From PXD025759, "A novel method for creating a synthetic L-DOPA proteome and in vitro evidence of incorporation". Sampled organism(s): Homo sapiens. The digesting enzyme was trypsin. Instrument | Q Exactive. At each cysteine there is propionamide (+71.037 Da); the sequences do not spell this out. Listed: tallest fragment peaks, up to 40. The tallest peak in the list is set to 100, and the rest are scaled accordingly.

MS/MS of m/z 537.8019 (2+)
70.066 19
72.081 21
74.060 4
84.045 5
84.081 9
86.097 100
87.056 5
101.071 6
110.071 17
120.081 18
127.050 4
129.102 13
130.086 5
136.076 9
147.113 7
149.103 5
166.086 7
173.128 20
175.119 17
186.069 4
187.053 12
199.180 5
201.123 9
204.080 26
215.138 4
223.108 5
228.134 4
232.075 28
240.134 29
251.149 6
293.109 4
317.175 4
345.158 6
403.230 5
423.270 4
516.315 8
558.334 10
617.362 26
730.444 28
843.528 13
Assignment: GCILTLVER
Conf.: confident
Chemical formula: C46H83N13O14S; Theoretical neutral mass: 1073.5903 Da; Precursor mass error: -1.0 ppm; Matched intensity: 55%; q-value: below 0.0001
Ions assigned:
70.066 19 ?
72.081 21 Imm-V
74.060 4 Imm-T
84.045 5 Imm-E-H2O
84.081 9 ?
86.097 100 Imm-L/I
87.056 5 ?
101.071 6 ?
110.071 17 ?
120.081 18 ?
127.050 4 ?
129.102 13 ?
130.086 5 ?
136.076 9 ?
147.113 7 ?
149.103 5 ?
166.086 7 ?
173.128 20 ?
175.119 17 y1+
186.069 4 ?
187.053 12 ?
199.180 5 ?
201.123 9 ?
204.080 26 a2+
215.138 4 internal LT
223.108 5 ?
228.134 4 ?
232.075 28 b2+
240.134 29 ?
251.149 6 ?
293.109 4 ?
317.175 4 ?
345.158 6 b3+
403.230 5 y3+
423.270 4 ?
516.315 8 y4+
558.334 10 ?
617.362 26 y5+
730.444 28 y6+
843.528 13 y7+